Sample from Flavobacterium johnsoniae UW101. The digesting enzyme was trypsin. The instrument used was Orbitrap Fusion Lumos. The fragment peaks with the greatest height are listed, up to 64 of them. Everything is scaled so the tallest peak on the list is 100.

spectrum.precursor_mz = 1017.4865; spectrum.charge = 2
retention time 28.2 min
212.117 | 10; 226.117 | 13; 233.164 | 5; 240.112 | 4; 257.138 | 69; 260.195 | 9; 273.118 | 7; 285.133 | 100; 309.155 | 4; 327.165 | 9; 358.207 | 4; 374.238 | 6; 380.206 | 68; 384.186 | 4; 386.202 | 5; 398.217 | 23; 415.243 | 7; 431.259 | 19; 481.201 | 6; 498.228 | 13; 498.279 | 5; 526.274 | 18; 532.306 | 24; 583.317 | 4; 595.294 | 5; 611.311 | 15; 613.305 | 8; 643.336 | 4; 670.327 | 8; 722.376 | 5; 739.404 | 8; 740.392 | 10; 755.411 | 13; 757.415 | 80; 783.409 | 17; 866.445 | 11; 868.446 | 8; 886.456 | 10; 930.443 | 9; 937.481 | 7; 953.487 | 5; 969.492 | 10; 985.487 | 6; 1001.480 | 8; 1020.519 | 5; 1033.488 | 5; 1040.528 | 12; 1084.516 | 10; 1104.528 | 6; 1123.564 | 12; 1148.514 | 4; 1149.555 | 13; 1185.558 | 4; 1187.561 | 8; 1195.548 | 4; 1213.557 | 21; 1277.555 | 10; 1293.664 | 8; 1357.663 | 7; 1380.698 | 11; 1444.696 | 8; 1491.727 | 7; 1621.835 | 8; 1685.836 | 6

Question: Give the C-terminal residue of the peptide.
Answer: Lysine, written K.

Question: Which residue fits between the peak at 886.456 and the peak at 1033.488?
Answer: It works out to 147.032, which fits methionine (M) with oxidation (residue mass 147.035).

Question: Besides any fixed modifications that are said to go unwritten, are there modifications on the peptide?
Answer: Yes, modified as follows: oxidation on M8 and oxidation on M10.

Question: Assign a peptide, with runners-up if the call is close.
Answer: HFLQSGLM[+15.9949]AM[+15.9949]EPQTGNIK (firm)

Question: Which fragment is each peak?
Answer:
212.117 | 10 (none); 226.117 | 13 (PQ internal); 233.164 | 5 (none); 240.112 | 4 (none); 257.138 | 69 (a2); 260.195 | 9 (y2); 273.118 | 7 (QSG internal); 285.133 | 100 (b2); 309.155 | 4 (PQT-H2O internal); 327.165 | 9 (PQT internal); 358.207 | 4 (none); 374.238 | 6 (y3); 380.206 | 68 (b3-H2O); 384.186 | 4 (PQTG internal); 386.202 | 5 (LQSG internal); 398.217 | 23 (b3); 415.243 | 7 (none); 431.259 | 19 (y4); 481.201 | 6 (none); 498.228 | 13 (PQTGN internal); 498.279 | 5 (a4); 526.274 | 18 (b4); 532.306 | 24 (y5); 583.317 | 4 (none); 595.294 | 5 (b5-H2O); 611.311 | 15 (PQTGNI internal); 613.305 | 8 (b5); 643.336 | 4 (y6-NH3); 670.327 | 8 (b6); 722.376 | 5 (none); 739.404 | 8 (y7-H2O); 740.392 | 10 (y7-NH3); 755.411 | 13 (a7); 757.415 | 80 (y7); 783.409 | 17 (b7); 866.445 | 11 (b8-CH4SO); 868.446 | 8 (y8-H2O); 886.456 | 10 (y8); 930.443 | 9 (b8); 937.481 | 7 (b9-CH4SO); 953.487 | 5 (none); 969.492 | 10 (y9-CH4SO); 985.487 | 6 (parent-CH4SO^2+); 1001.480 | 8 (b9); 1020.519 | 5 (none); 1033.488 | 5 (y9); 1040.528 | 12 (y10-CH4SO); 1084.516 | 10 (b10-CH4SO); 1104.528 | 6 (y10); 1123.564 | 12 (none); 1148.514 | 4 (b10); 1149.555 | 13 (none); 1185.558 | 4 (none); 1187.561 | 8 (y11-CH4SO); 1195.548 | 4 (none); 1213.557 | 21 (b11-CH4SO); 1277.555 | 10 (b11); 1293.664 | 8 (none); 1357.663 | 7 (y13-CH4SO); 1380.698 | 11 (none); 1444.696 | 8 (y14-CH4SO); 1491.727 | 7 (none); 1621.835 | 8 (none); 1685.836 | 6 (y16-CH4SO)

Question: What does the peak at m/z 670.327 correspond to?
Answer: The m/z 670.327 peak is b6, meaning the first 6 residues (HFLQSG), charge 1+.

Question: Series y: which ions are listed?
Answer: y2, y3, y4, y5, y7, y8, y9 and y10.

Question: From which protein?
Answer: Candidate bifunctional family GT51 beta-glycosyltransferase/PBP transpeptidase (Candidate murein polymerase) Glycosyltransferase family 51 (Fjoh_0889, A5FLJ8), residues 421 to 438.

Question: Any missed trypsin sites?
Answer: No site was missed.